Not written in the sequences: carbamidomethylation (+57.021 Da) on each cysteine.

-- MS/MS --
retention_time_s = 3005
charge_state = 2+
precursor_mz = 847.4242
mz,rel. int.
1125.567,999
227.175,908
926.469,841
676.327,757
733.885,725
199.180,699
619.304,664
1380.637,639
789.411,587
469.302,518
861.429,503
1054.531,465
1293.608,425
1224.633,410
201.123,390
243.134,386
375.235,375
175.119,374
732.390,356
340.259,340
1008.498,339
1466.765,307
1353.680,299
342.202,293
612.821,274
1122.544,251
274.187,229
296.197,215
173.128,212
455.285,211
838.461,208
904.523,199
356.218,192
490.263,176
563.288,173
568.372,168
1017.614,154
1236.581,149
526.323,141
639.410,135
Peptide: LSISGNNFEISEEVR
Certainty: 0.99
Next best: none in contention
Modifications: none; Chemical formula: C72H116N20O27; Monoisotopic mass: 1692.8319 Da; Precursor error: +1.2 ppm; Matched intensity: 30%; Protein: Carbohydrate kinase PfkB domain-containing protein (PSYICH_LOCUS3606, A0A9P0G933); Residues: 24-38; Protein's organism: Psylliodes chrysocephalus; Observed mass: 1692.834 Da; Termini: one end was not made by the enzyme; Order taken from the database: L1-S2, S11-E13
Annotated peaks:
173.128	a(2)
175.119	y(1)
201.123	b(2)
274.187	y(2)
296.197	b(3)-H2O
619.304	y(5)
732.390	y(6)
861.429	y(7)
1008.498	y(8)
1122.544	y(9)
1236.581	y(10)
1293.608	y(11)
1380.637	y(12)

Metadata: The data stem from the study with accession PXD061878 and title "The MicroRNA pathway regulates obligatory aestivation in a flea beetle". Sample from Psylliodes chrysocephalus. Experimental condition: material: whole body, adult females (pool of 4). Proteins were digested with trypsin. Precursors were fragmented using HCD; instrument: Q Exactive.